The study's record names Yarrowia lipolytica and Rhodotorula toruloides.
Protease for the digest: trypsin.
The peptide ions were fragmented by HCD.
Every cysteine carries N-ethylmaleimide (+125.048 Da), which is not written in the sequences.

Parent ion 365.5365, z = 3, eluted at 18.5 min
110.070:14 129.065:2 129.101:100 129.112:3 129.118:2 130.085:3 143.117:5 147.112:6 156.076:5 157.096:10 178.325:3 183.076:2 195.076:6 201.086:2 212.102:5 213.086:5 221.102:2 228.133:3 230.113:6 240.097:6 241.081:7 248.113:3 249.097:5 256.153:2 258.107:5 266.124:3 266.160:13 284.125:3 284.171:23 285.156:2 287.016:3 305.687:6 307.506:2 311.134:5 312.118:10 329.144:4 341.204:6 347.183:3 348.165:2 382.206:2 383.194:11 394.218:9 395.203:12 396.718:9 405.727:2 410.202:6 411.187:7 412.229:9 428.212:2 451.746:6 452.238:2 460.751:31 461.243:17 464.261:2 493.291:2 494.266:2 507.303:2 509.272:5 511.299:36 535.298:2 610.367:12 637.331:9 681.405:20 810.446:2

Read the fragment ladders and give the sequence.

Since the precursor at m/z 365.5365 has charge 3+, its neutral mass is 1093.588 Da.

y series read C-terminus first; origin at water plus a proton (19.018):
y1 147.112: +128.094 = K
y2 284.171: +137.059 = H
y3 412.229: +128.058 = Q
y4 511.299: +99.070 = V
y5 610.367: +99.068 = V
y6 681.405: +71.038 = A
y7 810.446: +129.041 = E
Whole peptide (MH+) minus the last y ion: 284.15 = a gap (could be Q + R, in either order)

b series, read from the N-terminus, starting from a proton (1.007):
b? 157.096: +156.089 = a gap (could be R, or G + V, in either order)
b? 285.156: +128.060 = Q

Putting the steps together: <gap 156.089>QEAVVQHK. This is not a full sequence.

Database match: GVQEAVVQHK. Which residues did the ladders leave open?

The gap of 156.089 is GV, calculated 156.090.
The peptide's calculated mass is 1093.588 Da.

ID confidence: 0.99
Fragment ions:
129.10,a2
511.30,y4
460.75,y8-H2O^2+
284.17,y2
681.41,y6
461.24,y8-NH3^2+
110.07,immonium H
266.16,y2-H2O
395.20,y3-NH3
610.37,y5
157.10,b2
396.72,y7-H2O^2+
394.22,y3-H2O
412.23,y3
240.10,internal QE-H2O
341.20,y6^2+
305.69,y5^2+
230.11,internal QE-CO
147.11,y1
258.11,internal QE
311.13,internal QEA-H2O
329.14,internal QEA
130.09,y1-NH3
266.12,internal QH
228.13,internal VQ
256.15,y4^2+
405.73,y7^2+
810.45,y7
183.08,internal EA-H2O
493.29,y4-H2O
494.27,y4-NH3
285.16,b3
428.21,internal VQEA
464.26,internal VVQH
201.09,internal EA